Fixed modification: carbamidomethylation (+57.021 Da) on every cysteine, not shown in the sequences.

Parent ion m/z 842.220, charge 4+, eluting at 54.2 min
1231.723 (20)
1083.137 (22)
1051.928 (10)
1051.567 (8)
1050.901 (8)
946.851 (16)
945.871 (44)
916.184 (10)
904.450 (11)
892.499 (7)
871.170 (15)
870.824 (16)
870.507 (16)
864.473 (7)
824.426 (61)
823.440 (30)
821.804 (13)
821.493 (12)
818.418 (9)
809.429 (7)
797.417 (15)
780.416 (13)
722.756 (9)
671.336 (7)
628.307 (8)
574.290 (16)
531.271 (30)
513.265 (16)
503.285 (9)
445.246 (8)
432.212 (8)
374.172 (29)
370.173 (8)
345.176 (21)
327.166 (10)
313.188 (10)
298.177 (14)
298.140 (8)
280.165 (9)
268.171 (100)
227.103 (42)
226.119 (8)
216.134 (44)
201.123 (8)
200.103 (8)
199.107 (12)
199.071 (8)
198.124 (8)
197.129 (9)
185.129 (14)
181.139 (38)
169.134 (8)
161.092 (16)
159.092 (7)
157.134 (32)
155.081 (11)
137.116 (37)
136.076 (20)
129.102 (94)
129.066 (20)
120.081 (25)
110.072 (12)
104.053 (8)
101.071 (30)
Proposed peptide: SKESVPEFPLSPPKKKDLSLEEIQKKLEAA (0.90)
Formula: C152H253N37O48
Intensity explained: 35%
Backbone bonds with an ion: 9 of 29
Protein match: Stathmin (STMN1, P16949)
Protein's organism: Homo sapiens
Precursor neutral mass: 3364.851 Da
Labelled peaks: 161.092 [y2] | 1083.137 [y19 2+] | 1231.723 [y22 2+] | 821.493 [y22 3+] | 870.507 [y23 3+] | 1050.901 [y28 3+] | 216.134 [b2] | 345.176 [b3] | 432.212 [b4] | 531.271 [b5] | 904.450 [b8] | 945.871 [b25 3+] | 198.124 [b2-H2O] | 199.107 [b2-NH3] | 327.166 [b3-H2O] | 513.265 [b5-H2O] | 503.285 [a5] | 280.165 [internal PLS-H2O] | 298.177 [internal PLS] | 374.172 [internal PEF] | 445.246 [internal FPLS] | 101.071 [imm(Q)] | 120.081 [imm(F)]

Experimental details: Source species: Homo sapiens. Sample conditions: strain: MCF-7; material: cell lysate; method: SILAC, Q Exactive; silac pair: MCF-7 vs MCF-7 control. Ion dissociation was performed by HCD.